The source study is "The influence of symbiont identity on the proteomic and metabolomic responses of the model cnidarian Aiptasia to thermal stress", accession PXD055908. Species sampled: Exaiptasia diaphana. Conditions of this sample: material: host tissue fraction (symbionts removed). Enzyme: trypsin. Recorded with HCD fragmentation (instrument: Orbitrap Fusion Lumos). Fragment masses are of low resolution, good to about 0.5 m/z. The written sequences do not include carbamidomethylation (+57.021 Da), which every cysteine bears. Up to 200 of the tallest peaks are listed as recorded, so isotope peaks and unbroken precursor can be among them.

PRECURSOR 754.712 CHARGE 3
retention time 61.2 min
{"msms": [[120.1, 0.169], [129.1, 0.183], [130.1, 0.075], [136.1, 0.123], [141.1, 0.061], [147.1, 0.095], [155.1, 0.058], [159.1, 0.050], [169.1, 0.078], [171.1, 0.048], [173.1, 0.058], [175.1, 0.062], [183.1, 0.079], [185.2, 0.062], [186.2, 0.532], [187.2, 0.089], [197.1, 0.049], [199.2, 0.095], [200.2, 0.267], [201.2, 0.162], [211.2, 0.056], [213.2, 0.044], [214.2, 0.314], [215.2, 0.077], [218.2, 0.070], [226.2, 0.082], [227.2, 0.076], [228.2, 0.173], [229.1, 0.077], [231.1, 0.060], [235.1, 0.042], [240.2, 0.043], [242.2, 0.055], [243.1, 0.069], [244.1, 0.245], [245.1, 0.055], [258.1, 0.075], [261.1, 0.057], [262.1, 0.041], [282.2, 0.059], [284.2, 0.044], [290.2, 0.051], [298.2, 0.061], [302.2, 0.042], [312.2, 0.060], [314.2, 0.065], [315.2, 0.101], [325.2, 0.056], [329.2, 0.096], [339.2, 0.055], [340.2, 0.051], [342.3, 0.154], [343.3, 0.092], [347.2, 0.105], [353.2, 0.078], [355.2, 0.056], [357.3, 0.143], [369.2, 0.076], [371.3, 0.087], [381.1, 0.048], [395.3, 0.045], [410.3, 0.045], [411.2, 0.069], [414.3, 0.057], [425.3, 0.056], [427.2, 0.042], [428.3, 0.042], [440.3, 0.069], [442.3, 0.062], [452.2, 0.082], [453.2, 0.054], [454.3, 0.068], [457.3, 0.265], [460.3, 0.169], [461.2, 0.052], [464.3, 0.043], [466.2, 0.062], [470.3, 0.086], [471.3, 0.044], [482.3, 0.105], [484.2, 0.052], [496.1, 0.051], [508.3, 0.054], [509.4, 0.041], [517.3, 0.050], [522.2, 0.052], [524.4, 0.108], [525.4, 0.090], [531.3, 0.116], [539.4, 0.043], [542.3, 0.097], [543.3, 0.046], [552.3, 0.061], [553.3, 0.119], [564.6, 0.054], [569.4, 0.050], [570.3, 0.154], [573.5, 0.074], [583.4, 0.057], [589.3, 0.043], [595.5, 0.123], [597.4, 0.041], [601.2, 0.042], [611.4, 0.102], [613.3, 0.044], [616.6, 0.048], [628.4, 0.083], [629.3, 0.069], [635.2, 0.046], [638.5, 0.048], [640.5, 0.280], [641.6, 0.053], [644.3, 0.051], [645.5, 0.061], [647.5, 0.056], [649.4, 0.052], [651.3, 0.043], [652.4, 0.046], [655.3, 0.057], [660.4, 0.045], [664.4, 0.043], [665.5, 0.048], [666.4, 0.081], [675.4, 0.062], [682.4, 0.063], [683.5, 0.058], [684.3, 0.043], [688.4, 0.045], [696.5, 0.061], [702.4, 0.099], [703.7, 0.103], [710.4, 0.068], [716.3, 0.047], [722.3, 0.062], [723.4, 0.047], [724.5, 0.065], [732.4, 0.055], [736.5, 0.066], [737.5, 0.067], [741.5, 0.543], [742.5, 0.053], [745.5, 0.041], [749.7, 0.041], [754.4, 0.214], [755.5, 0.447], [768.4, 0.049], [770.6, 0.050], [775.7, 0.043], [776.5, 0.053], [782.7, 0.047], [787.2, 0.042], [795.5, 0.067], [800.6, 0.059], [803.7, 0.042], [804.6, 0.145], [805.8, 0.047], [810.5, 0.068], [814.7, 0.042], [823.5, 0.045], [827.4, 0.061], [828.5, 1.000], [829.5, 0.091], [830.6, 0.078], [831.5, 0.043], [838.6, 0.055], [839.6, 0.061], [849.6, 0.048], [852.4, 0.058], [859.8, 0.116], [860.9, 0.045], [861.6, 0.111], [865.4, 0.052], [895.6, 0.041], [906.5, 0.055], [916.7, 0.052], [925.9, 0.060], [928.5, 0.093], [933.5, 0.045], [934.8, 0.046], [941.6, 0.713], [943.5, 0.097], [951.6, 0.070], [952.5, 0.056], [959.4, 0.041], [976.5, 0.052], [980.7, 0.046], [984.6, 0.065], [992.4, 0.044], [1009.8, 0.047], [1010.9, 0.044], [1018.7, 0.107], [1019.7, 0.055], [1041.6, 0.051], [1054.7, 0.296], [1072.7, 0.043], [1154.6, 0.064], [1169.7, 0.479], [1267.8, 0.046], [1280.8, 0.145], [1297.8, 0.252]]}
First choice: NLGQELGFTDDELQEIANKK (99%)
Mods: none
Monoisotopic mass: 2261.1176 Da
Explained intensity: 12%
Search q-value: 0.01
Order taken from the database: N1-L2, G3-E5, G7-D11, L13-I16, A17-K19
Peak identities: 120.1 -> imm(F), 129.1 -> y1-H2O, 147.1 -> y1, 200.2 -> a2, 228.2 -> b2, 371.3 -> y3-H2O, 460.3 -> y4, 461.2 -> y4 M+1, 542.3 -> b5, 543.3 -> b5 M+1, 655.3 -> b6, 702.4 -> y6 or y12++, 804.6 -> y14++, 928.5 -> b17-H2O++, 943.5 -> y8, 1054.7 -> y9-H2O, 1072.7 -> y9